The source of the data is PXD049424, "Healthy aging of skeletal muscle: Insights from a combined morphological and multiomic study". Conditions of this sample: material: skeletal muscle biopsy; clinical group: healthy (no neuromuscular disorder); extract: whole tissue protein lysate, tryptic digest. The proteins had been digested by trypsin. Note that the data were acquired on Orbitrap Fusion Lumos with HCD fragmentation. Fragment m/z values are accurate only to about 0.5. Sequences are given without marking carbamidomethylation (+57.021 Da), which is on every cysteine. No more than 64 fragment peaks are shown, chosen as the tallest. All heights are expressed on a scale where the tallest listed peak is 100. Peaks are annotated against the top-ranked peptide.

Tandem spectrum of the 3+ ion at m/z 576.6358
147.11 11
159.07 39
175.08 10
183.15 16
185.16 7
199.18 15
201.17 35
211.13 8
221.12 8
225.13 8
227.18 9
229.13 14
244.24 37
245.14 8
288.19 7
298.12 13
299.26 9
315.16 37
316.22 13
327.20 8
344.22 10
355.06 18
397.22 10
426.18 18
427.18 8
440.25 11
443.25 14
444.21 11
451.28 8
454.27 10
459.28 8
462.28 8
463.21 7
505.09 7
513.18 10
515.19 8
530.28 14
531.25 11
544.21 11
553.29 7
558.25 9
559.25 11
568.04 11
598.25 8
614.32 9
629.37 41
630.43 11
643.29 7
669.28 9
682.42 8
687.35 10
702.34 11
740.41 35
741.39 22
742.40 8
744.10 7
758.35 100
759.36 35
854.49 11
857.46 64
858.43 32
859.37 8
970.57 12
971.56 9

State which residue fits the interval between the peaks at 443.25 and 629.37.
The two peaks differ by 186.12; this matches tryptophan (W), residue mass 186.08.

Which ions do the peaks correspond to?
y6 or b7 758.35
y7 857.46
y5 629.37
Imm-W 159.07
y3 315.16
y2 244.24
a2 201.17
y6-18 or b7-18 740.41
y7+i 858.43
b2 229.13
y4 443.25
y8 or b9 970.57
y5+i 630.43
y1 147.11
b3-18 397.22
b4-18 454.27
b6 687.35
y2-17 227.18
b6-18 669.28
b2-18 211.13
b11^2 643.29

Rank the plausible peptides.
* EVWGTNALVEWQAPK (prob. 90%)

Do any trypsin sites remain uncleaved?
No site was missed.

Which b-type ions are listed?
b2, b6 and b11.

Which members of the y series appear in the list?
y1, y2, y3, y4, y5 and y7.

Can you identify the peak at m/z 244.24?
The peak at m/z 244.24 is y2: the last 2 residues (PK), charge 1+.